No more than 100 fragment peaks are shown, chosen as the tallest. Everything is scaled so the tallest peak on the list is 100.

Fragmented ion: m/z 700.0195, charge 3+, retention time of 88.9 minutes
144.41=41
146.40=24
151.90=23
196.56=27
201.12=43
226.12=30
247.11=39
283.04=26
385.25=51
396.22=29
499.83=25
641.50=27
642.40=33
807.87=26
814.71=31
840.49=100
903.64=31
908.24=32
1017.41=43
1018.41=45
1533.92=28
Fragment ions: 385.25 [y3+], 642.40 [y6+], 807.87 [b14++], 840.49 [y8+], 1017.41 [b8+], 1018.41 [b8+ isotope]
Matches:
1) EEHETYLDLQPTTGVPIR	high, 90%
Mods: none
Chemical formula: C92H144N24O32
Mass error: -0.6 ppm
Bond coverage: 5 of 17
From protein: Scavenger receptor class B, member 2a (scarb2a, A0A671U7Z2)
Residues: 368-385
Residues whose order the peaks leave open: E1-D8, L9-Q10, P11-T12, T13-G14, P16-R18

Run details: Sample: Sparus aurata. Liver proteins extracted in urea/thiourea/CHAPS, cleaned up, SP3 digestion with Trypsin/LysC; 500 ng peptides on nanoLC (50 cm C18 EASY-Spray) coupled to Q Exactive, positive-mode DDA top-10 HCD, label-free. The sample: material: liver; trial: net handling; time: 45 days. The digest was prepared with trypsin. Acquisition was done on Q Exactive.